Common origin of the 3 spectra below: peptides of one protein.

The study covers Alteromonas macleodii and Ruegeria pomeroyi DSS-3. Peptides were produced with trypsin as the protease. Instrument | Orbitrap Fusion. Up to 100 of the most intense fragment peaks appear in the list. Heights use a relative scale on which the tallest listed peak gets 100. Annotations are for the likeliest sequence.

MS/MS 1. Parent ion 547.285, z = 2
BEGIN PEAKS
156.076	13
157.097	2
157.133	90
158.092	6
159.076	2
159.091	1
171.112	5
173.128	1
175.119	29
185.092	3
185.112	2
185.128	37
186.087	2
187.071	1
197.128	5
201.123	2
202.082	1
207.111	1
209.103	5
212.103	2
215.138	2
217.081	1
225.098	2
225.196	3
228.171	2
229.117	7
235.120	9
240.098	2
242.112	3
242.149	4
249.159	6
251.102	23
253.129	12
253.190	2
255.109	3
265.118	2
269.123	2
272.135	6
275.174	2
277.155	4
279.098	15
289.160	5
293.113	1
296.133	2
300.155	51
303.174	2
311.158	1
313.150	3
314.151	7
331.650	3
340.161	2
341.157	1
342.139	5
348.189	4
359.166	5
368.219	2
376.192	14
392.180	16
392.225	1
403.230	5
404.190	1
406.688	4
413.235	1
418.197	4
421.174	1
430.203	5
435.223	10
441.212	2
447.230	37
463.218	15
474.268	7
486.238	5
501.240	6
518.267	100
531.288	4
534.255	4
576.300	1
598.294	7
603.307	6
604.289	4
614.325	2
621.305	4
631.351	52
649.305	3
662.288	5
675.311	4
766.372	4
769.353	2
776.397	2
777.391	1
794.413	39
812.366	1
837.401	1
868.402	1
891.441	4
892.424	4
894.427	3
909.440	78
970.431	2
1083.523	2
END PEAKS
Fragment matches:
* 157.133 = a2
* 158.092 = y1-NH3
* 159.076 = int(AS)
* 175.119 = y1
* 185.128 = b2
* 201.123 = int(ID-CO)
* 202.082 = int(SN)
* 229.117 = int(ID)
* 249.159 = int(YL-CO)
* 251.102 = int(DY-CO)
* 272.135 = y2-NH3
* 277.155 = int(YL)
* 279.098 = int(DY)
* 289.160 = y2
* 300.155 = b3
* 348.189 = int(YLA)
* 359.166 = y3-NH3
* 376.192 = y3
* 392.180 = int(IDY)
* 430.203 = y4-NH3
* 435.223 = a4
* 447.230 = y4
* 463.218 = b4
* 501.240 = y5-NH3
* 518.267 = y5
* 576.300 = b5
* 614.325 = y6-NH3
* 631.351 = y6
* 776.397 = y7-H2O
* 777.391 = y7-NH3
* 794.413 = y7
* 909.440 = y8
Candidate peptides:
1. AIDYLAASNR, 0.99
Further peaks fit a co-eluting peptide: AAVPSGASTGAYEAVER [z=3] - b3 242.149, y3 403.230, y4 474.268, y5 603.307, y6 766.372, y8 894.427

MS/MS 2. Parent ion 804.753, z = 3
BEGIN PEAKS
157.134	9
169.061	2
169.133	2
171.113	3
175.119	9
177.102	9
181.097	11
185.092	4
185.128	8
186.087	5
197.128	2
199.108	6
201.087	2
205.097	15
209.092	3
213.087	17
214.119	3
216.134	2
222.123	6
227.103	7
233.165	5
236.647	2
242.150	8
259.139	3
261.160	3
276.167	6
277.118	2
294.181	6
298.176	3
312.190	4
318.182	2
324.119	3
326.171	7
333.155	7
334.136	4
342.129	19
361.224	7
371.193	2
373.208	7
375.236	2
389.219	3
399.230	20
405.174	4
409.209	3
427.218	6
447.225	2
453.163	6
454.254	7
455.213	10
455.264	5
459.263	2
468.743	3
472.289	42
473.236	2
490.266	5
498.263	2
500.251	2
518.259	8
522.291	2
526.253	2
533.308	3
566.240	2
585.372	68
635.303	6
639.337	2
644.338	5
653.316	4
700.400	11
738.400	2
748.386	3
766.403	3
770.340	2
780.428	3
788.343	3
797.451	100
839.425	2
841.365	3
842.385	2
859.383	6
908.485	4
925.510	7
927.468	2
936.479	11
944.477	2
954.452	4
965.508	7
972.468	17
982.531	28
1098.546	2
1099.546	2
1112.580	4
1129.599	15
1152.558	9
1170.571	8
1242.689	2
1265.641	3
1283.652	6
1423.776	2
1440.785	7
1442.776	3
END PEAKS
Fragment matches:
* 157.134 = a2
* 169.133 = int(PV-CO)
* 171.113 = int(LG)
* 175.119 = y1
* 177.102 = int(GF-CO)
* 181.097 = int(PT-H2O)
* 185.092 = int(PD-CO)
* 185.128 = b2
* 186.087 = int(GQ)
* 197.128 = int(PV)
* 199.108 = int(PT)
* 205.097 = int(GF)
* 209.092 = int(EP-H2O)
* 213.087 = int(PD)
* 227.103 = int(EP)
* 233.165 = int(LF-CO)
* 236.647 = y4²⁺
* 242.150 = b3
* 259.139 = y2-NH3
* 261.160 = int(LF)
* 276.167 = y2
* 277.118 = int(FE)
* 294.181 = int(LPT-H2O)
* 298.176 = int(PVT)
* 312.190 = int(LPT)
* 318.182 = int(LGF)
* 324.119 = int(PED-H2O)
* 326.171 = int(DLP)
* 333.155 = int(FGQ)
* 342.129 = int(PED)
* 361.224 = a4
* 375.236 = y3
* 389.219 = b4
* 399.230 = y7²⁺
* 427.218 = int(DLPT)
* 447.225 = int(LGFE)
* 454.254 = y8-H2O²⁺
* 455.213 = int(PEDL)
* 455.264 = y4-NH3
* 459.263 = int(PTLF)
* 472.289 = y4
* 490.266 = a5
* 500.251 = b5-H2O
* 518.259 = b5
* 522.291 = int(PDLPV)
* 585.372 = y5
* 644.338 = int(PTLFGQ)
* 653.316 = int(PEDLPT)
* 700.400 = y6
* 780.428 = y7-NH3
* 797.451 = y7
* 841.365 = b8-H2O
* 859.383 = b8
* 908.485 = y8-NH3
* 925.510 = y8
* 944.477 = a9
* 954.452 = b9-H2O
* 965.508 = y9-NH3
* 972.468 = b9
* 982.531 = y9
* 1112.580 = y10-NH3
* 1129.599 = y10
* 1152.558 = b11-H2O
* 1170.571 = b11
* 1242.689 = y11
* 1265.641 = b12-H2O
* 1283.652 = b12
* 1440.785 = y13
Candidate peptides:
1. ALGFEPEDLPTLFGQPDLPVTR, 0.99

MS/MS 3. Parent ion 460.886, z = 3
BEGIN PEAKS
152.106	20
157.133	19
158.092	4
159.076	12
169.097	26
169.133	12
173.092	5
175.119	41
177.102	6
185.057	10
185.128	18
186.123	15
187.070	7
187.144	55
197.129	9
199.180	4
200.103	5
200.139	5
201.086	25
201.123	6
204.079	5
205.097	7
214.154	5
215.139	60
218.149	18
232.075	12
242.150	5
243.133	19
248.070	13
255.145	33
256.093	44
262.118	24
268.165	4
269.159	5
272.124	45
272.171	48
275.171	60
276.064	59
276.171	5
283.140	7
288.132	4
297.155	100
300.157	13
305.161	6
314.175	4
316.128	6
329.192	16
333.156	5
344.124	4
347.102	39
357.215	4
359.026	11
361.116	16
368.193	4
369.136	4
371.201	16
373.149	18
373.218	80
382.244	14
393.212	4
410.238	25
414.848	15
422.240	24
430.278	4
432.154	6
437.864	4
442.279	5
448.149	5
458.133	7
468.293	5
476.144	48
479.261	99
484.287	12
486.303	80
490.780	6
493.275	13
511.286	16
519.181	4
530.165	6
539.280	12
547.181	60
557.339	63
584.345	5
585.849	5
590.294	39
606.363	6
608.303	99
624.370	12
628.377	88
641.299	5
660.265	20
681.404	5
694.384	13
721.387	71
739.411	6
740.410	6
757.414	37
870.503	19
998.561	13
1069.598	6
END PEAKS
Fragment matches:
* 200.139 = y2-H2O
* 201.123 = y2-NH3
* 218.149 = y2
* 248.070 = a2
* 262.118 = int(GFG)
* 272.124 = int(AEA)
* 275.171 = y3
* 276.064 = b2
* 300.157 = int(LEG)
* 333.156 = int(GFGA)
* 347.102 = b3
* 361.116 = int(C[+57.0215]AE)
* 422.240 = y4
* 432.154 = int(C[+57.0215]AEA)
* 448.149 = a4
* 458.133 = b4-H2O
* 476.144 = b4
* 479.261 = y5
* 547.181 = b5
* 590.294 = y6-H2O
* 608.303 = y6
* 660.265 = b6
* 721.387 = y7
Candidate peptides:
1. DC[+57.0215]AEAILEGFGAK, 0.99
Further peaks fit a co-eluting peptide: LTPAQLEAAITPR [z=3] - y1 175.119, b2 215.139, y2 272.171, y3 373.218, y4 486.303, b5 511.286, y5 557.339, b6 624.370, y6 628.377, y8 870.503, y9 998.561, y10 1069.598

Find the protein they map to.
Glutamate synthase, small subunit (gltD, Q5LLZ4, Ruegeria pomeroyi).

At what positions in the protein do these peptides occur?
AIDYLAASNR (261-270), ALGFEPEDLPTLFGQPDLPVTR (398-419), DCAEAILEGFGAK (459-471).

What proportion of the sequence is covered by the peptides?
45/477 residues (9%).